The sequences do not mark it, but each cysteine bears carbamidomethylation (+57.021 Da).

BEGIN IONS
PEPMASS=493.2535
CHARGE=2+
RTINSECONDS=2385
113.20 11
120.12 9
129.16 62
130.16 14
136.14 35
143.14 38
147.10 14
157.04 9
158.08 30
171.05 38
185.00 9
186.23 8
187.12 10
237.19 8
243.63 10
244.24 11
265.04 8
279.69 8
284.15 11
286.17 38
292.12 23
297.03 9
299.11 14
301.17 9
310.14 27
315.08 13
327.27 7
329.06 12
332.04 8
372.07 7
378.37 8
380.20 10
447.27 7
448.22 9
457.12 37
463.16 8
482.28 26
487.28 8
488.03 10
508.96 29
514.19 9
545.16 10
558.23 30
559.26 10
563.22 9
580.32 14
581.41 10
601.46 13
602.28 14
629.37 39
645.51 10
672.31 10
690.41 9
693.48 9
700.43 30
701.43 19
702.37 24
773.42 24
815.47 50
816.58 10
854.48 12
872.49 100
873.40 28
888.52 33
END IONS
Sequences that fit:
1. IGDAATFYK (prob. 99%)
Monoisotopic mass: 984.4916 Da
Species: Methylorubrum extorquens
Neutral mass: 984.492 Da
Stretches of unproven order: none
Fragment annotation:
- 147.10: y1
- 310.14: y2
- 457.12: y3
- 558.23: y4
- 279.69: y4 2+
- 629.37: y5
- 700.43: y6
- 815.47: y7
- 872.49: y8
- 171.05: b2
- 286.17: b3
- 129.16: y1-H2O
- 292.12: y2-H2O
- 143.14: a2
- 120.12: immonium F
- 136.14: immonium Y
- 559.26: y4 13C
- 816.58: y7 13C
- 873.40: y8 13C

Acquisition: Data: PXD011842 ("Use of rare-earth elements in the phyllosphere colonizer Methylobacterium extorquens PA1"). Source species: Methylorubrum extorquens PA1. Conditions of this sample: strain: PA1; material: bacterial cells. Protease used: trypsin. The fragmentation method was HCD, and the measurements were made on Orbitrap Fusion. MS2 resolution: low (0.5 m/z tolerance).